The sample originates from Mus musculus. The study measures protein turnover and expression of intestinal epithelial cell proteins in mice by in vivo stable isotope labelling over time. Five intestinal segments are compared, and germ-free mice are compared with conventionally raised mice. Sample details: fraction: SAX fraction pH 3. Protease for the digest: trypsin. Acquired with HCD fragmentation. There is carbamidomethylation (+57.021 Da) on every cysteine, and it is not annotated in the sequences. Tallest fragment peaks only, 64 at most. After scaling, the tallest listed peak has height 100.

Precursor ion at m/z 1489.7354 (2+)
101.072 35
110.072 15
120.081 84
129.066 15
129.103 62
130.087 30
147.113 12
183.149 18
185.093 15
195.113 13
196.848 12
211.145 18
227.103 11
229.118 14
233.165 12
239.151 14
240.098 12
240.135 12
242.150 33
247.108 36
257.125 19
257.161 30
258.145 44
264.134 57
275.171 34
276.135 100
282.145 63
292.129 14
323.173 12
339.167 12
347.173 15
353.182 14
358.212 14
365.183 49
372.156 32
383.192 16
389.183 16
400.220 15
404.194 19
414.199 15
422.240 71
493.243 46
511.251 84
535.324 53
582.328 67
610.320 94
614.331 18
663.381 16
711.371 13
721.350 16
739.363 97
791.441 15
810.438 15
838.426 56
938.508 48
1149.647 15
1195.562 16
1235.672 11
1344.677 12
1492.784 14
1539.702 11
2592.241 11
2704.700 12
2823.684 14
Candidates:
1. QYPPSTQVEVQNDGAESPIFQQLFQK, 90%
Mods: none | Formula: C133H200N34O44 | Monoisotopic mass: 2977.4458 Da | Share of listed intensity explained: 53% | Cleavages seen: 11 of 25 | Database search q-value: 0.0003 | Protein: Villin-1 (Vil1, Q62468) | Residues: 323-348 | Organism: Mus musculus | Precursor neutral mass: 2977.456 Da | Residues the ladder does not order: Q1-Y2, P4-D13, G14-E16, S17-I19
Assigned peaks: 101.072 (a1) | 120.081 (imm. F) | 129.103 (y1-H2O) | 130.087 (y1-NH3) | 147.113 (y1) | 257.161 (y2-H2O) | 258.145 (y2-NH3) | 264.134 (a2) | 275.171 (y2) | 282.145 (PPS internal) | 292.129 (b2) | 358.212 (PIF internal) | 372.156 (b3-NH3) | 383.192 (PPST internal) | 389.183 (b3) | 404.194 (FQQ internal) | 414.199 (PSTQ internal) | 422.240 (y3) | 511.251 (PPSTQ internal) | 535.324 (y4) | 610.320 (PPSTQV internal) | 614.331 (PIFQQ internal) | 663.381 (y5) | 791.441 (y6) | 938.508 (y7) | 1235.672 (y10) | 1492.784 (y13)